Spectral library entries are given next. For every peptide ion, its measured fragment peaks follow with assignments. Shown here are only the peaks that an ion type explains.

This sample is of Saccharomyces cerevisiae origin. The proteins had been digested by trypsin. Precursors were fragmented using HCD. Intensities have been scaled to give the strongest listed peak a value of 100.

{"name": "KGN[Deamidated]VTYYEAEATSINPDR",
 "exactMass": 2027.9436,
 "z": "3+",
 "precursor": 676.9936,
 "mzs": [102.055, 136.076, 158.093, 175.121, 283.142, 387.200, 400.226, 501.245, 614.328, 664.333, 701.359, 802.410, 827.404, 1002.485, 1027.483, 1156.518],
 "intensities": [41, 100, 15, 49, 63, 25, 11, 28, 21, 15, 44, 32, 21, 21, 19, 11],
 "assignment": ["Imm-E", "Imm-Y", "y(1)-NH3", "y(1)", "b(3)-H2O", "y(3)", "b(4)", "y(4)", "y(5)", "b(6)", "y(6)", "y(7)", "b(7)", "y(9)", "b(9)", "b(10)"]}
Reliability: high, 85%

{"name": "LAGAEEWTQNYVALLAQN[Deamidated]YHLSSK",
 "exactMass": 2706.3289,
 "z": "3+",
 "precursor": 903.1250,
 "mzs": [101.072, 102.056, 110.072, 129.103, 130.087, 136.076, 147.114, 157.135, 185.130, 240.100, 242.151, 258.110, 321.181, 734.389, 849.415, 960.452, 977.479, 1031.477, 1048.504, 1100.507, 1161.595, 1263.577, 1345.720],
 "intensities": [41, 31, 17, 36, 30, 100, 43, 41, 44, 17, 28, 33, 24, 68, 51, 28, 32, 22, 83, 26, 48, 25, 53],
 "assignment": ["Imm-Q", "Imm-E", "Imm-H", "y(1)-H2O", "y(1)-NH3", "Imm-Y", "y(1)", "a(2)", "b(2)", "int GAE-H2O", "b(3)", "int GAE", "y(3)", "y(6)", "y(7)", "y(8)-NH3", "y(8)", "y(9)-NH3", "y(9)", "b(10)", "y(10)", "b(11)", "y(12)"]}
Reliability: very high, 98%

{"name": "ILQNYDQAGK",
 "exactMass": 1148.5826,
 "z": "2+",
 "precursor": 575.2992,
 "mzs": [101.071, 129.103, 130.087, 136.076, 147.113, 199.181, 204.135, 227.177, 275.173, 386.207, 403.232, 453.208, 518.255, 681.315, 795.365, 906.400, 923.432, 1036.500],
 "intensities": [58, 37, 20, 45, 30, 100, 21, 28, 38, 17, 20, 44, 28, 19, 67, 57, 34, 24],
 "assignment": ["Imm-Q", "y(1)-H2O", "y(1)-NH3", "Imm-Y", "y(1)", "a(2)", "y(2)", "b(2)", "y(3)", "y(4)-NH3", "y(4)", "y(8)-H2O++", "y(5)", "y(6)", "y(7)", "y(8)-NH3", "y(8)", "y(9)"]}
Reliability: very high, 99%